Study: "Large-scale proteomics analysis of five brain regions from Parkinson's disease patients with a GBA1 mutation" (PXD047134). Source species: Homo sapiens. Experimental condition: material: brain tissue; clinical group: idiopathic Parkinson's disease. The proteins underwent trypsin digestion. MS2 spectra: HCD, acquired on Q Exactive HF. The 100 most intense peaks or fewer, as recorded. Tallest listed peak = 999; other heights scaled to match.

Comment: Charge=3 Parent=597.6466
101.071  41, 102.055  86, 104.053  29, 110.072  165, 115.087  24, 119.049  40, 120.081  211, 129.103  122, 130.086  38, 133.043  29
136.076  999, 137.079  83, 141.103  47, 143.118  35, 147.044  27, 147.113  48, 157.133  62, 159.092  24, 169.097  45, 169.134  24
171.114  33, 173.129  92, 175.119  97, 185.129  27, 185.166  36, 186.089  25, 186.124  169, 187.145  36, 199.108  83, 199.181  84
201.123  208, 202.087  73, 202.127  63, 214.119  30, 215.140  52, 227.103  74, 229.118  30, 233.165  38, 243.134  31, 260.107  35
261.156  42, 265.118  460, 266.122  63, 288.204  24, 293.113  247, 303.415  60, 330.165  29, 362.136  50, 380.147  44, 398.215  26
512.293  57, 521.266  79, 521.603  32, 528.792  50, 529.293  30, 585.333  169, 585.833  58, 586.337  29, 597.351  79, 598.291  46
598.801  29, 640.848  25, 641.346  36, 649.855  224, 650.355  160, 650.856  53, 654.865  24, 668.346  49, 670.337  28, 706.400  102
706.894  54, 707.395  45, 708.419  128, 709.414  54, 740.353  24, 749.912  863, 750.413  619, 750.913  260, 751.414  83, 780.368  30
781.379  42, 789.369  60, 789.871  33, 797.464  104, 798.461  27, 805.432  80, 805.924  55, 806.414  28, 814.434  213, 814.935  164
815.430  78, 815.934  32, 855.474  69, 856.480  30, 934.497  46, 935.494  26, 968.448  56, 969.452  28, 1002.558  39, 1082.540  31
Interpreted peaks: 136.08 immonium Y, 749.91 y13^2, 750.41 y13^2 iso1, 265.12 a2, 750.91 y13^2 iso2, 293.11 b2, 649.86 y11^2, 814.43 y14^2, 201.12 int. SL, 585.33 y10^2, 814.94 y14^2 iso1, 650.36 y11^2 iso1, 797.46 y7, 706.40 y12^2, 175.12 y1, 173.13 int. SL-CO, 102.06 immonium E, 137.08 immonium Y iso1, 751.41 y13^2 iso3, 805.43 y14-H2O^2, 815.43 y14^2 iso2, 266.12 a2 iso1, 202.13 int. SL iso1, 585.83 y10^2 iso1, 805.92 y14-NH3^2, 650.86 y11^2 iso2, 215.14 int. LE-CO, 362.14 b3-H2O, 528.79 y9^2, 380.15 b3, 101.07 immonium Q, 641.35 y11-NH3^2, 815.93 y14^2 iso3, 243.13 int. LE, 529.29 y9^2 iso1, 586.34 y10^2 iso2, 330.17 int. ESL, 798.46 y7 iso1, 186.09 int. QG, 640.85 y11-H2O^2
Best hit: YESLELCRPVLQQGR
How sure: 99%
PTMs: none; Molecular formula: C77H127N23O24S; Theoretical neutral mass: 1789.9145 Da; Error: +1.9 ppm; Explained intensity: 66%; Cleavages seen: 8 of 14; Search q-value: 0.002; Taxon: Homo sapiens; Precursor neutral mass: 1789.918 Da; Residues whose order the peaks leave open: C7-R8, P9-G14